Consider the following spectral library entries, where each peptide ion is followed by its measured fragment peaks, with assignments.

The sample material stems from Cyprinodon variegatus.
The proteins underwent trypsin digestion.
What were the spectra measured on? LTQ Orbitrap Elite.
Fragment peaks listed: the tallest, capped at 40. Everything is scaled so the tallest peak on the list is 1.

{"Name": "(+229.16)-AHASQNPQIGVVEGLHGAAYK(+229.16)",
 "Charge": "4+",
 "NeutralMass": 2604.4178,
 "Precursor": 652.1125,
 "masses": [101.0707,110.0713,205.6394,226.1186,230.1702,251.2474,255.1555,255.2483,255.2616,257.2548,257.2681,259.2744,301.2070,307.1856,376.2752,395.2401,397.2119,410.2711,411.2083,429.0894,438.2697,473.3285,509.3039,539.3389,578.3243,596.3356,610.3753,681.4130,696.3995,706.3817,724.3937,733.3748,738.4349,832.4486,838.4369,875.4952,1046.5225,1147.6776,1149.6647,1174.6335],
 "heights": [0.13,0.45,0.14,0.37,0.80,0.78,0.24,0.95,0.84,0.42,0.44,0.23,0.15,0.14,0.41,0.12,0.15,0.12,0.12,0.26,0.89,0.23,0.30,0.24,0.30,0.46,0.29,0.19,0.17,0.26,0.42,0.12,1.00,0.13,0.68,0.44,0.18,0.26,0.16,0.29],
 "assignment": ["imm(Q)","imm(H)","","internal PQ","intact tag","","b3++","","","","","","b1","","y1","","","a2","b6-NH3++","","b2","","b3","y2","b4-H2O","b4","y3","y4","a5","b5-H2O","b5","","y5","","b6","y6","b8-NH3","","","y9"]}
ID confidence: 99%

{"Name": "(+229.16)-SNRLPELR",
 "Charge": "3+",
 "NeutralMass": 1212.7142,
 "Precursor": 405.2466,
 "masses": [110.0711,112.0870,158.0924,175.1191,227.1028,230.1704,248.1810,251.2478,253.2421,255.2487,255.2610,257.2550,257.6530,259.2744,261.2691,271.1762,288.2032,317.2021,350.7194,417.2457,429.0892,431.2457,444.5602,444.5967,445.6277,448.2721,497.2721,514.2983,529.3074,542.3257,545.3240,559.3505,570.3196,587.3462,627.3820,898.5309,926.5238,1011.6157,1058.6058,1213.7186],
 "heights": [0.04,0.05,0.05,0.19,0.06,0.15,0.04,0.14,0.14,0.19,0.10,0.10,0.04,0.04,0.05,0.04,0.26,0.06,0.07,0.06,0.08,0.06,0.04,0.44,1.00,0.13,0.04,0.34,0.04,0.06,0.05,0.07,0.10,0.19,0.09,0.24,0.13,0.06,0.16,0.25],
 "assignment": ["","imm(R-NH3)","y1-NH3","y1","","intact tag","","","","","","","y4++","","","y2-NH3","y2","b1","b4++","y3","","b2","","","","","y4-NH3","y4","","","","a3","b3-NH3","b3","y5","a6","b6","","","prec"]}
ID confidence: 99%

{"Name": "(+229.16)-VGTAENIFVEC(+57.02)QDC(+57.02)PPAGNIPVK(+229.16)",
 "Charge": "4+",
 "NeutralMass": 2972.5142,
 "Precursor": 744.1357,
 "masses": [120.0809,133.0428,230.1704,253.2421,255.2610,257.2554,257.2678,261.2686,266.1492,272.0699,289.0960,329.2380,340.1617,376.2759,404.1226,409.2205,429.0880,437.2139,457.7600,475.3441,487.3083,522.3020,533.1655,550.2994,558.3465,561.3463,572.3966,645.3349,687.3884,773.4240,801.4293,886.5168,914.5128,1037.0413,1061.5845,1156.2693,1160.6390,1201.5560,1202.0687,2073.0710],
 "heights": [0.17,0.07,0.20,0.21,0.11,0.05,0.07,0.06,0.06,0.06,0.06,0.06,0.07,0.33,0.06,0.04,0.11,0.12,0.05,0.15,0.06,0.08,0.05,0.16,0.13,0.08,1.00,0.05,0.31,0.05,0.97,0.05,0.34,0.08,0.28,0.06,0.08,0.05,0.11,0.09],
 "assignment": ["imm(F)","imm(C(cam))","intact tag","","","","","","internal PPA","","internal C(+57.02)Q","b1","internal PAGN","y1","internal C(+57.02)QD","","","internal PPAGN","","y2","b3","","internal EC(+57.02)QD","internal PPAGNI","b4","y9++","y3","","b5","","b6","a7","b7","","b8","","","","",""]}
ID confidence: 99%

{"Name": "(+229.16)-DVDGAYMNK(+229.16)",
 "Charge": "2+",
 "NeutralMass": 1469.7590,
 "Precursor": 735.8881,
 "masses": [136.0761,173.1494,186.1531,229.1680,230.1705,244.0926,251.2478,253.2543,255.2489,255.2608,257.2555,257.2679,261.2686,273.2123,345.1969,376.2754,416.2711,429.0892,444.2667,444.5765,473.2926,487.3078,490.3197,559.2932,616.3147,621.3591,659.3547,687.3513,784.4191,789.9961,822.4137,850.4111,912.4802,953.4521,1027.4961,1096.4796,1241.6071,1313.6329,1315.6477,1470.7587],
 "heights": [0.02,0.03,0.04,0.01,0.26,0.01,0.12,0.26,1.00,0.16,0.20,0.06,0.08,0.04,0.13,0.05,0.03,0.05,0.02,0.02,0.01,0.01,0.04,0.11,0.05,0.04,0.04,0.08,0.02,0.01,0.02,0.04,0.04,0.01,0.01,0.02,0.01,0.02,0.07,0.06],
 "assignment": ["imm(Y)","","","","intact tag","internal DGA","","","","","","","","","b1","y1","a2","","b2","","y2-NH3","","y2","b3","b4","y3","a5","b5","y4","","a6","b6","y6","","","","","","","prec"]}
ID confidence: 99%

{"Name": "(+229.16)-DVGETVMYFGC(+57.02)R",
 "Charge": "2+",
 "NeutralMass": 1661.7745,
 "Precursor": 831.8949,
 "masses": [120.0811,133.0431,136.0760,175.1188,186.1530,218.0593,230.1703,251.2475,255.2486,255.2609,257.2554,257.2680,261.2689,273.2130,288.1190,318.1232,345.1974,369.1774,375.1448,392.1725,429.0891,444.2663,501.2869,522.2156,539.2401,602.3356,630.3298,702.3018,703.3801,713.3642,731.3776,802.4520,932.4079,961.4861,1033.4564,1219.5209,1318.5930,1505.6471,1507.6646,1662.7833],
 "heights": [0.09,0.07,0.21,0.17,0.07,0.08,0.29,0.73,1.00,0.70,0.31,0.29,0.24,0.20,0.07,0.11,0.51,0.10,0.15,0.07,0.10,0.07,0.08,0.08,0.11,0.07,0.27,0.10,0.10,0.12,0.56,0.12,0.08,0.24,0.09,0.21,0.30,0.17,0.37,0.15],
 "assignment": ["imm(F)","imm(C(cam))","imm(Y)","y1","","internal GC(+57.02)","intact tag","","","","","","","","internal GET","y2-NH3","b1","","y3-NH3","y3","","b2","b3","y4-NH3","y4","a4","b4","y5","a5","b5-H2O","b5","","y7","b7","y8","y10","y11","","","prec"]}
ID confidence: 99%